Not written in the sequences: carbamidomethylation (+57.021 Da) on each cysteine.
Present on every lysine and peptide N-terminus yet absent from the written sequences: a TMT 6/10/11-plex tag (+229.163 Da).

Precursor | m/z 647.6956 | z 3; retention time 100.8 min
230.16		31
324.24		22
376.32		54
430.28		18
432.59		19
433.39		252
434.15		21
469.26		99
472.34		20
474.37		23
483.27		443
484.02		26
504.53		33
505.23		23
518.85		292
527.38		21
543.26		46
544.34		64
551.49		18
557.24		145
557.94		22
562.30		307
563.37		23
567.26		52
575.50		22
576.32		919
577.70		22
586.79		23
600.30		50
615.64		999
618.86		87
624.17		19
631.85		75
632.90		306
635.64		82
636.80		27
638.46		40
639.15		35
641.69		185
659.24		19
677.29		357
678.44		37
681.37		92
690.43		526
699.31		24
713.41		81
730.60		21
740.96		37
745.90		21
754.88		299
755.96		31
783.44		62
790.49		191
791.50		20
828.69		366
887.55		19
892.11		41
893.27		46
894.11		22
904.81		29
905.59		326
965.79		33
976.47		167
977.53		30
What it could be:
* SLLGLDHADLDEGK	confident
Mods: only the fixed ones
Precursor mass error: +1.5 ppm
Intensity explained: 72%
Cleavages seen: 12 of 13
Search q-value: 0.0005
Protein's organism: Paratrimastix pyriformis
Measured neutral mass: 1940.065 Da
Peptide ends: one end was not made by the enzyme
Marked peaks: 576.32 -> b9(2+) | 690.43 -> b11(2+) | 483.27 -> b7(2+) | 828.69 -> b6 | 677.29 -> y4 | 905.59 -> y6 | 562.30 -> y3 | 632.90 -> b10(2+) | 754.88 -> b12(2+) | 518.85 -> b8(2+) | 433.39 -> y2 | 790.49 -> y5 | 641.69 -> prec-H2O(3+) | 976.47 -> y7 | 557.24 -> y8(2+) | 681.37 -> b11-H2O(2+) | 713.41 -> b5 | 544.34 -> y3-H2O | 783.44 -> b13(2+) | 376.32 -> y1 | 600.30 -> b4 | 543.26 -> b3 | 678.44 -> y4 13C | 965.79 -> b7 | 977.53 -> y7 13C | 563.37 -> y3 13C | 791.50 -> y5 13C | 430.28 -> b2

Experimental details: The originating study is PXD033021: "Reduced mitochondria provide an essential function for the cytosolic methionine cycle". The origin of the sample is Paratrimastix pyriformis. Recorded for this sample: material: cells; tmt channels: differential centrifugation subcellular fractions (LOPIT). The peptides result from digestion with trypsin. Which instrument and fragmentation? Orbitrap Fusion and CID. Low-resolution MS/MS; allow 0.5 m/z on fragment masses.